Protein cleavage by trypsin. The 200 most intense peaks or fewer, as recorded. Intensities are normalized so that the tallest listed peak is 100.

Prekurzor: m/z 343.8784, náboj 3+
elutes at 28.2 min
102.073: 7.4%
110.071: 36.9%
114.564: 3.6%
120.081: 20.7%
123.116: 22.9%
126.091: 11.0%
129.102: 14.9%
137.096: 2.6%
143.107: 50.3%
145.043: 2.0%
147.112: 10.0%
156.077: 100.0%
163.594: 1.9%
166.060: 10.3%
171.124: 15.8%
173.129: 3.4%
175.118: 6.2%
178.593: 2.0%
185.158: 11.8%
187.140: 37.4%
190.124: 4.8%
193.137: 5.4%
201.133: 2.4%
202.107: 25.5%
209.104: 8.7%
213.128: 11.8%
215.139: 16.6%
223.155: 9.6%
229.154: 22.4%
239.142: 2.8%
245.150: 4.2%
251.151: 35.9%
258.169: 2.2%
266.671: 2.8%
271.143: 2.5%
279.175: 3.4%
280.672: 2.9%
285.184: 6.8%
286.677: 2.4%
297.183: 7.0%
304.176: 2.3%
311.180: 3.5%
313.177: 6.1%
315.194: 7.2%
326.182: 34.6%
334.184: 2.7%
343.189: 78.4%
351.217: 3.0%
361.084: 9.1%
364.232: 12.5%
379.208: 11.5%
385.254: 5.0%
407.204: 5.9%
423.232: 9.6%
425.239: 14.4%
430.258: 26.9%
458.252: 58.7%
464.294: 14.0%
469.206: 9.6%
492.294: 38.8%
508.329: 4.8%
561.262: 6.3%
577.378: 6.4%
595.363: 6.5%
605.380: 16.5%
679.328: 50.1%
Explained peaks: 156.077 -> y1 +H; 326.182 -> y3 +VA; 163.594 -> y3²⁺; 213.128 -> y4²⁺ +V; 595.363 -> y6 +GL; 251.151 -> b2 +IH; 364.232 -> b3 +I; 492.294 -> b5 +AG; 605.380 -> b6 +L; 209.104 -> y2-H2O; 223.155 -> a2; 577.378 -> a6; 379.208 -> internal HIAG; 110.071 -> immonium H
Proposed sequence: IHIAGLVVAH (prob. 99%)
Mods: none
Formula: C48H80N14O11
Theoretical neutral mass: 1028.6131 Da
Error: +0.3 ppm
Share of listed intensity explained: 33%
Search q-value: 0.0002
Peptide ends: one end was not made by the enzyme